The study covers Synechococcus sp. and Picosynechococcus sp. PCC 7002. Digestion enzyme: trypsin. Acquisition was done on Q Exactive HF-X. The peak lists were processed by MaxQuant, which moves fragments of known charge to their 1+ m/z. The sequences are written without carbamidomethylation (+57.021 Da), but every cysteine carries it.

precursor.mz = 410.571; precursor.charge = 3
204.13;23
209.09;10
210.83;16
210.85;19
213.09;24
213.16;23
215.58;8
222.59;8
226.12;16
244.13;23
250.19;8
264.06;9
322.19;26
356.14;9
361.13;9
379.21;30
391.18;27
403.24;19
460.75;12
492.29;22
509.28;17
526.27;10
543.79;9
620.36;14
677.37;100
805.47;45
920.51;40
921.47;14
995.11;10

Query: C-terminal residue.
Arginine, R.

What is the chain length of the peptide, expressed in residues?
Peptide length = 11 residues.

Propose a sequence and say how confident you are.
1) LVPDKGQLGFR | very strong

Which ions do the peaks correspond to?
213.09  int PD
213.16  b(2)
244.13  int DK
322.19  y(2)
379.21  y(3)
403.24  y(7)²⁺
460.75  y(8)²⁺
492.29  y(4)
509.28  y(9)²⁺
620.36  y(5)
677.37  y(6)
805.47  y(7)
920.51  y(8)

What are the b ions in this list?
b2.

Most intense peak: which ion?
Assignment for m/z 677.37: y(6), i.e. the last 6 residues (GQLGFR), charge 1+.

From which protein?
Photosystem I P700 chlorophyll a apoprotein A1 (psaA, P17154, Picosynechococcus sp.), residues 549 to 559.

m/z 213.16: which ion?
For m/z 213.16, the assignment is b(2): the first 2 residues (LV), charge 1+.